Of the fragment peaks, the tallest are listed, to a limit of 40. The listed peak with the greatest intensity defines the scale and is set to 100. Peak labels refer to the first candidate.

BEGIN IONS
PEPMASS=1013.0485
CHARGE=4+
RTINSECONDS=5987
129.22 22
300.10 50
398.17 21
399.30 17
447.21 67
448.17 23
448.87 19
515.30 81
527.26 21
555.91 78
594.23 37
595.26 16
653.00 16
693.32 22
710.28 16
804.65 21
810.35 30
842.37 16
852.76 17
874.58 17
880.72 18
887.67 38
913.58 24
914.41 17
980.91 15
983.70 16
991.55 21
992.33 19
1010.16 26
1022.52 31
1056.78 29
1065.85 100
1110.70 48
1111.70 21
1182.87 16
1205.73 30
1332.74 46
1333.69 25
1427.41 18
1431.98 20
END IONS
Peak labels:
m/z 515.30: y5
m/z 1110.70: y11
m/z 555.91: y11(2+)
m/z 913.58: b9
m/z 653.00: b12(2+)
m/z 887.67: b16(2+)
m/z 1022.52: b19(2+)
m/z 1065.85: b20(2+)
m/z 810.35: b23(3+)
m/z 980.91: b28(3+)
m/z 129.22: y1-H2O
m/z 1056.78: b20-H2O(2+)
m/z 914.41: b9 13C
m/z 1111.70: y11 13C
Best match: SPKVESIATYLDLIKDPATSPNSIDVLAPNVDAVPALSK
Confidence: 0.90
Other candidates: none
PTMs: none
Molecular formula: C181H298N44O60
Matched intensity: 46%
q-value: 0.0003
Order taken from the database: S1-T9, Y10-D12, L13-D16, P17-T19, P21-S23, I24-A28, P29-V34, P35-K39

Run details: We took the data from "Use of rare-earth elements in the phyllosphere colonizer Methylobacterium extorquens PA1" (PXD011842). Species sampled: Methylorubrum extorquens PA1. Sample conditions: strain: PA1; material: bacterial cells. Proteolysis: trypsin. Instrument: Orbitrap Fusion (fragmentation by HCD). Fragment masses are of low resolution, good to about 0.5 m/z.